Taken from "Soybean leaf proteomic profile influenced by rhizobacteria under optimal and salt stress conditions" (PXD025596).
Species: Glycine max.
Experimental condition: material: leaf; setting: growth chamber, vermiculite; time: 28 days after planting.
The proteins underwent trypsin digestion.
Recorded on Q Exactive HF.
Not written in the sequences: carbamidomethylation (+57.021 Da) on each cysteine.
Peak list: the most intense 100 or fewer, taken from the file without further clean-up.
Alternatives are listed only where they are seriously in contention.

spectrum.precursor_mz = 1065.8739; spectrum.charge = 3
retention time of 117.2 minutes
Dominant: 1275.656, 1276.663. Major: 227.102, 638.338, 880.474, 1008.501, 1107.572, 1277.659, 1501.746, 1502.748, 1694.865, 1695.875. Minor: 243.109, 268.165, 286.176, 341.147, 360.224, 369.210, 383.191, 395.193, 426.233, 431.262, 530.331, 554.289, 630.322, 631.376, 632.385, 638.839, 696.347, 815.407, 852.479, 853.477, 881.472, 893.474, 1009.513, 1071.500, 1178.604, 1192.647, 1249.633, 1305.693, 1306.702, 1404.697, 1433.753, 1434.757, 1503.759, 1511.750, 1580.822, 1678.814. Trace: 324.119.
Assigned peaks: 360.22 = y3 +NVK, 431.26 = y4 +A, 530.33 = y5 +V, 631.38 = y6 +T, 893.47 = y8 +FD, 1008.50 = y9 +D, 1107.57 = y10 +V, 554.29 = y10^2+, 1178.60 = y11 +A, 1275.66 = y12 +P, 638.34 = y12^2+, 1404.70 = y13 +E, 1501.75 = y14 +P, 286.18 = b3 +AIT, 630.32 = b6 +TGW, 880.47 = b8 +LH, 1305.69 = b12, 1433.75 = b13 +Q, 1580.82 = b14 +F, 1694.87 = b15 +N, 268.17 = b3-H2O, 369.21 = b4-H2O, 426.23 = b5-H2O, 227.10 = int PE, 243.11 = int NQ, 341.15 = int NPE, 383.19 = int PAVD, 395.19 = int PEPA, 632.39 = y6 13C, 638.84 = y12^2+ 13C, 881.47 = b8 13C, 1276.66 = y12 13C, 1277.66 = y12 13C2, 1306.70 = b12 13C, 1434.76 = b13 13C, 1502.75 = y14 13C, 1503.76 = y14 13C2, 1695.88 = b15 13C
Putative IDs: {"AITTGWLHPTINQFNPEPAVDFDTVANVK": "99%"}
Modifications: none
Chemical formula: C146H219N37O44
Calculated monoisotopic mass: 3194.6037 Da
Intensity explained: 90%
Backbone bonds with an ion: 17 of 28
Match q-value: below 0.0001